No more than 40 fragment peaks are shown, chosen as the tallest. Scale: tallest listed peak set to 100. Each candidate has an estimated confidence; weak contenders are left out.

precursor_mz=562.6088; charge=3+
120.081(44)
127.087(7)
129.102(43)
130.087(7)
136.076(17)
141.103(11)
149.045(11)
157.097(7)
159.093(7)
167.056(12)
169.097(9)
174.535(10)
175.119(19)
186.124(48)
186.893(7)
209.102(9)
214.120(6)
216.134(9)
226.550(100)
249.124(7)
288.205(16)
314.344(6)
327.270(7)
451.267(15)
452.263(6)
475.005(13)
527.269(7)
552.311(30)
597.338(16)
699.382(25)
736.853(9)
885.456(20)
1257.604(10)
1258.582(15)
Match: NVSKNEEGEFTYLR
Est. probability: 99%
Modifications: none; Monoisotopic mass: 1684.8057 Da; Bonds covered: 7 of 13; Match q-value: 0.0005; Stretches of unproven order: N1-V2, S3-E7, G8-E9
Identified fragments: 186.124 a2 | 120.081 imm. F | 552.311 y4 | 699.382 y5 | 885.456 y7 | 175.119 y1 | 136.076 imm. Y | 288.205 y2 | 451.267 y3 | 216.134 internal SK | 736.853 y12++ | 249.124 internal FT | 214.120 b2

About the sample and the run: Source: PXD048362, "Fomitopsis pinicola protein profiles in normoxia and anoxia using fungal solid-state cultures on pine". Source species: Fomitopsis pinicola. Proteolysis: trypsin. Instrument: Orbitrap Exploris 480.